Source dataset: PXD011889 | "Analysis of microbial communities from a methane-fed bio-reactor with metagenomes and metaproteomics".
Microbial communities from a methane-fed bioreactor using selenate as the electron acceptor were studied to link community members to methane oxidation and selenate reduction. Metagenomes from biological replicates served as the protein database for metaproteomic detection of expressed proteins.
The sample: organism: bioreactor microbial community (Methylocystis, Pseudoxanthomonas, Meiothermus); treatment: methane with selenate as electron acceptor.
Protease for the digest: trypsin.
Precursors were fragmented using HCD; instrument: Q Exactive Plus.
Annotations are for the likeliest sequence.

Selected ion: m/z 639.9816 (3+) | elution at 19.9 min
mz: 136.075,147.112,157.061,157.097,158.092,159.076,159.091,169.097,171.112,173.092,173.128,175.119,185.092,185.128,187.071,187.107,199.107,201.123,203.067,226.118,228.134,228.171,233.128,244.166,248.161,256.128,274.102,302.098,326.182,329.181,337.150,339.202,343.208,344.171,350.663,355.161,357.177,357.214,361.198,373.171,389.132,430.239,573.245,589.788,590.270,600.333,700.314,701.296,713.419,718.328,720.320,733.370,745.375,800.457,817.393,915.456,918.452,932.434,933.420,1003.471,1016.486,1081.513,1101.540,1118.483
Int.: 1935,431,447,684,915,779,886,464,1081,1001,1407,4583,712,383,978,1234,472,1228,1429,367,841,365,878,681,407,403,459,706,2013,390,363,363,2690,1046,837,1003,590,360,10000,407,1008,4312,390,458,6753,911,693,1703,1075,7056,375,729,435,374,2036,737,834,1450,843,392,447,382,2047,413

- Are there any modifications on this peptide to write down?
  Modified: yes (carbamidomethylation on C14).

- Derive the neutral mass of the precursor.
  In daltons, 1916.923, from (m/z − 1.00728) × 3.

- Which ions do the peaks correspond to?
  SP-CO internal 157.097
y1-NH3 158.092
DA-CO internal 159.076
PA internal 169.097
AT internal 173.092
LS-CO internal 173.128
y1 175.119
SP internal 185.092
AL internal 185.128
DA internal 187.071
LS internal 201.123
SD internal 203.067
VQ internal 228.134
b2 228.171
SPA internal 256.128
SDA internal 274.102
DAD internal 302.098
y3-NH3 326.182
KEA internal 329.181
b3-H2O 339.202
y3 343.208
y6-H2O(2+) 350.663
b3 357.214
EATA internal 373.171
SDAD internal 389.132
y4 430.239
y5-NH3 573.245
y5 590.270
b6 600.333
y6-H2O 700.314
y6-NH3 701.296
b7 713.419
y6 718.328
b8 800.457
y7 817.393
y8 932.434
y9 1003.471
b11 1101.540
y10 1118.483

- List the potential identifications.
  #1 VKEATALSDADVQC[Carbamidomethyl]SPAR | 99%

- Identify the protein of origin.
  Type 2A encapsulin shell protein SrpI-like domain-containing protein (F7D13_05300, A0ABX6EFT4, Methylocystis rosea), residues 56 to 73 (other genes whose proteins hold it: 1).

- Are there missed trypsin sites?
  Number missed: 1, directly after K2.

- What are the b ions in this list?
  b2, b3, b6, b7, b8 and b11.

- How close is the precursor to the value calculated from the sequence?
  The m/z should be 639.9827 in theory, so the error is -1.7 ppm.